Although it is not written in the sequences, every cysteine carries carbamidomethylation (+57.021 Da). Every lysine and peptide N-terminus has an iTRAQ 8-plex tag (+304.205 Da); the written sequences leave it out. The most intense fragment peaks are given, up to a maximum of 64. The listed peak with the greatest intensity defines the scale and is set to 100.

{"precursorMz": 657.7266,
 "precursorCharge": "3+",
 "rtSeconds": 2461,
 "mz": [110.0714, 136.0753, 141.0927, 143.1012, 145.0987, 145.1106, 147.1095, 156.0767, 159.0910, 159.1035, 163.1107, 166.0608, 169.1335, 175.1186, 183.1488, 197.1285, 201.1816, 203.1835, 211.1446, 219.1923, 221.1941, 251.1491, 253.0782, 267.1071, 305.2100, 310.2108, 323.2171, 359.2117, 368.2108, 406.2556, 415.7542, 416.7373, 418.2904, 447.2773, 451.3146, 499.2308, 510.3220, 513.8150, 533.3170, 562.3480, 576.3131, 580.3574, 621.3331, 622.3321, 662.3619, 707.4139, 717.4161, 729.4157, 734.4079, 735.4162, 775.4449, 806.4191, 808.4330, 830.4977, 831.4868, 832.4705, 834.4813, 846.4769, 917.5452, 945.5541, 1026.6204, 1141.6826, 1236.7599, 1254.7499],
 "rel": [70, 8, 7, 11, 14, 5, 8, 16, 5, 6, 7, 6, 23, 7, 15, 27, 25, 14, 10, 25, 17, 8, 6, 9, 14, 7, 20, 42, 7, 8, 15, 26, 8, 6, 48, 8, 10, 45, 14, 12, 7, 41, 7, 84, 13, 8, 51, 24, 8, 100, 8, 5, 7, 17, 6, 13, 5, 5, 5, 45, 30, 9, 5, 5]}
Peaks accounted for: 451.3146 y1, 580.3574 y2, 717.4161 y3, 359.2117 y3²⁺, 830.4977 y4, 415.7542 y4²⁺, 1026.6204 y6, 513.8150 y6²⁺, 1236.7599 y8, 406.2556 b1, 622.3321 b3, 735.4162 b4, 832.4705 b5, 945.5541 b6, 1141.6826 b8, 1254.7499 b9, 562.3480 y2-H2O, 169.1335 PV-CO internal, 183.1488 IP-CO internal, 197.1285 PV internal, 211.1446 IP internal, 251.1491 IH internal, 267.1071 HE internal, 310.2108 IPV internal, 576.3131 PVIHE internal, 110.0714 imm(H), 305.2100 tag ion
Putative IDs: {"TTDIPIPVIHEK": "99%"}
PTMs: only the fixed ones | Error: -4.2 ppm | Share of listed intensity explained: 66% | Bonds covered: 9 of 11 | Species: Penaeus vannamei | Stretches of unproven order: T2-D3, P7-V8

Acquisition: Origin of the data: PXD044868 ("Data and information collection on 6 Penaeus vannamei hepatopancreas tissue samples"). Sample species: Penaeus vannamei. Sample details: material: hepatopancreas; treatment: white spot syndrome virus infection; time: 12 h post infection. Digestion enzyme: trypsin. Instrument = Q Exactive HF.